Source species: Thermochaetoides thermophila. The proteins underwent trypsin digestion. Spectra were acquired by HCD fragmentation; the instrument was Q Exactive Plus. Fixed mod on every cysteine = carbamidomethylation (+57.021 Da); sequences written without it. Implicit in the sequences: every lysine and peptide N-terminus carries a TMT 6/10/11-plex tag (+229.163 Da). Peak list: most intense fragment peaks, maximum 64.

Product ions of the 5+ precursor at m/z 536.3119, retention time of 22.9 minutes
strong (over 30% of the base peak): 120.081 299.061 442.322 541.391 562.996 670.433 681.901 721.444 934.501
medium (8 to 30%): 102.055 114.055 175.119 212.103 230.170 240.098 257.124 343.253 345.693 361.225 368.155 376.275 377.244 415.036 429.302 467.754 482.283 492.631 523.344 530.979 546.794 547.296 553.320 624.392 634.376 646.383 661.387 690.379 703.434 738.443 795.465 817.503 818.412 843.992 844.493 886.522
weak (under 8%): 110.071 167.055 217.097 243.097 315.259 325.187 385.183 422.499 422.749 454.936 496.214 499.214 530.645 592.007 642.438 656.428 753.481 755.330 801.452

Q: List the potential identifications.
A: IVVEFSSPNIAKPFHAGHLR, probability 99%

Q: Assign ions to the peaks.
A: 670.433 [b4], 120.081 [imm. F], 934.501 [y8], 442.322 [b2], 541.391 [b3], 681.901 [y10^2+], 562.996 [y13^3+], 212.103 [internal-PN], 230.170 [intact tag], 343.253 [b1], 553.320 [y5], 646.383 [y9^2+], 429.302 [internal-AK], 844.493 [y13^2+ iso1], 102.055 [imm. E], 690.379 [y6], 795.465 [y12^2+], 738.443 [y11^2+], 817.503 [b5], 843.992 [y13^2+], 482.283 [y4], 467.754 [y8^2+], 886.522 [b6-H2O], 175.119 [y1], 345.693 [y6^2+], 492.631 [y11^3+], 530.979 [y12^3+ iso1], 325.187 [internal-PNI], 642.438 [a4], 454.936 [y10^3+], 753.481 [internal-PNIAK], 530.645 [y12^3+], 110.071 [imm. H], 656.428 [internal-NIAK], 592.007 [y14^3+], 315.259 [a1]